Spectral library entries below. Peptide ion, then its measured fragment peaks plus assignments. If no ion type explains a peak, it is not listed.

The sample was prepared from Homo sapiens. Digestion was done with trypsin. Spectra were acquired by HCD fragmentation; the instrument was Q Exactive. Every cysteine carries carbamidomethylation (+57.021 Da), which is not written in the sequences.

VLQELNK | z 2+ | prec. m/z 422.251
101.071 105 Imm-Q
102.056 74 Imm-E
129.102 999 y(1)-H2O
130.086 279 y(1)-NH3
147.113 514 y(1)
185.165 927 a(2)
213.159 176 b(2)
244.128 121 y(2)-NH3
261.156 344 y(2)
307.169 122 y(5)-H2O(2+)
371.191 173 internal LQE
374.239 213 y(3)
503.283 249 y(4)
613.327 120 y(5)-H2O
614.312 244 y(5)-NH3
631.344 425 y(5)
744.417 321 y(6)
Reliability: very strong

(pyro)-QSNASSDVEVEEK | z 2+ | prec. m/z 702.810
129.102 250 y(1)-H2O
147.113 162 y(1)
159.075 116 internal AS
229.117 122 internal VE
258.143 268 y(2)-H2O
276.156 118 y(2)
295.104 563 b(3)-H2O
313.114 999 b(3)
384.150 370 b(4)
387.186 261 y(3)-H2O
405.199 121 y(3)
633.311 256 y(5)
934.431 362 y(8)
1021.465 313 y(9)
Reliability: very strong